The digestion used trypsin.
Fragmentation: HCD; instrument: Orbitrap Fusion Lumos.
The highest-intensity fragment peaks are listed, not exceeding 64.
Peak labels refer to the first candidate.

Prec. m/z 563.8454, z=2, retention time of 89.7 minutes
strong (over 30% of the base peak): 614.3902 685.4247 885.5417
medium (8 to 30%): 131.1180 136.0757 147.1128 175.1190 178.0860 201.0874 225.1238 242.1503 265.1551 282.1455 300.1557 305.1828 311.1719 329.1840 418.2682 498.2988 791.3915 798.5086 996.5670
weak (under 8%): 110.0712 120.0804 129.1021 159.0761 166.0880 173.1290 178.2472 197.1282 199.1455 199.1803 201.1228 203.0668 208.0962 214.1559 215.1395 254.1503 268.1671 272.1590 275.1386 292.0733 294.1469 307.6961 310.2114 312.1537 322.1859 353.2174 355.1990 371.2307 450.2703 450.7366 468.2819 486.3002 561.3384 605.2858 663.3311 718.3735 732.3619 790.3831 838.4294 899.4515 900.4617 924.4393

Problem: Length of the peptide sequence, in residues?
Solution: It contains 11 residues.

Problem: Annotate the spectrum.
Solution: 147.1128 (y1) | 305.1828 (y3) | 418.2682 (y4) | 614.3902 (y6) | 307.6961 (y6(2+)) | 685.4247 (y7) | 798.5086 (y8) | 885.5417 (y9) | 242.1503 (b2) | 329.1840 (b3) | 129.1021 (y1-18) | 201.1228 (y2-17) | 996.5670 (y10-17) | 498.2988 (y10-18(2+)) | 225.1238 (b2-17) | 311.1719 (b3-18) | 312.1537 (b3-17) | 214.1559 (a2) | 159.0761 (SA internal) | 197.1282 (PV internal) | 254.1503 (SLA-18 internal) | 268.1671 (APV internal) | 272.1590 (SLA internal) | 310.2114 (PVL internal) | 371.2307 (VLSA internal) | 468.2819 (PVLSA internal)

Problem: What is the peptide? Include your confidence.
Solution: LQSLAPVLSAK (confidence 0.99)